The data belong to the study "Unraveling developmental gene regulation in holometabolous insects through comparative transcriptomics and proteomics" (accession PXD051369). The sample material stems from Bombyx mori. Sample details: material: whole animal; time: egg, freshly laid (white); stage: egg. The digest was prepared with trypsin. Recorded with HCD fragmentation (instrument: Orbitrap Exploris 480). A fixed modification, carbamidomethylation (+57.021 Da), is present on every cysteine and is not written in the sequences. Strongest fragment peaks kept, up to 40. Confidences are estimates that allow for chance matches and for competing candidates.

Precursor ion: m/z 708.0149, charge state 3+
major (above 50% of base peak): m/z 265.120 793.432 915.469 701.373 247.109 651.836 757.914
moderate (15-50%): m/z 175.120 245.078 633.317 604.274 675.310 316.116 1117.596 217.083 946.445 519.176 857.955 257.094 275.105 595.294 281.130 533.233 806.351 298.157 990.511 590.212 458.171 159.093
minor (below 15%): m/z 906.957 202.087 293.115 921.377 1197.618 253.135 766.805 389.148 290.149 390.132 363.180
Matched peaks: 265.120 is a2, 793.432 is y14++, 915.469 is y16++, 701.373 is y12++, 651.836 is y11++, 757.914 is y13++, 175.120 is y1, 245.078 is internal N(deam)E, 633.317 is y5, 316.116 is internal N(deam)EA, 217.083 is internal TD, 946.445 is y8, 519.176 is b4-H2O, 857.955 is y15++, 275.105 is b2-H2O, 595.294 is y10++, 590.212 is b5-H2O, 159.093 is imm. W, 906.957 is y16-NH3++, 293.115 is b2, 390.132 is b3-H2O
Call: EYN(deam)EALVLSRPTDTWGNR
Conf.: 0.99
Other candidates: none found
Modified residues: deamidation on N3; Formula: C92H140N26O32; Monoisotopic mass: 2121.0127 Da; Source protein: 30K protein 3 (H9B436); Species: Bombyx mori; Precursor neutral mass: 2121.023 Da; Order taken from the database: E1-Y2, S9-R10, P11-D13, T14-N17